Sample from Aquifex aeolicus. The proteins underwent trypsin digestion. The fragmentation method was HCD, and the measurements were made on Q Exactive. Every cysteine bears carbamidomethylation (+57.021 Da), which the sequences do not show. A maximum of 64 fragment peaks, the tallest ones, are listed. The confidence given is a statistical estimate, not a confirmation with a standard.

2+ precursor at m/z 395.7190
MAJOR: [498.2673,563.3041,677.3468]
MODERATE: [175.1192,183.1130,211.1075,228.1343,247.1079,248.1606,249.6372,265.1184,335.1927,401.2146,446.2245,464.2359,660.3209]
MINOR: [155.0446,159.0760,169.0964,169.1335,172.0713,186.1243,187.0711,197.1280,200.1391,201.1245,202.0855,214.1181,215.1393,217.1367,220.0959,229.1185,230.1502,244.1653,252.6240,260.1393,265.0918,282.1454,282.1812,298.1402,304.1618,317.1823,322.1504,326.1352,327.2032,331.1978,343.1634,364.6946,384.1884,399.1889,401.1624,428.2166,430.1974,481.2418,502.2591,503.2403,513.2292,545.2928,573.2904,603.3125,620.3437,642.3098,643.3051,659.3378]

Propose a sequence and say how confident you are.
INVESTK [near certain, 99%]

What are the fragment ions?
186.1243: internal NV-CO | 200.1391: a2 | 201.1245: internal VE-CO | 211.1075: b2-NH3 | 214.1181: internal NV | 228.1343: b2 | 229.1185: internal VE | 230.1502: y2-H2O | 248.1606: y2 | 317.1823: y3-H2O | 327.2032: b3 | 335.1927: y3 | 343.1634: internal NVE | 446.2245: y4-H2O | 464.2359: y4 | 545.2928: y5-H2O | 563.3041: y5 | 659.3378: y6-H2O | 660.3209: y6-NH3 | 677.3468: y6

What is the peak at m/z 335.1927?
The signal at m/z 335.1927 is annotated y3: the last 3 residues (STK), charge 1+.

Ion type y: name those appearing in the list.
y2, y3, y4, y5 and y6.

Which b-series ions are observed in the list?
b2 and b3.

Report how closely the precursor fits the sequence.
The theoretical value, m/z 395.7189, yields a relative error of +0.3 ppm.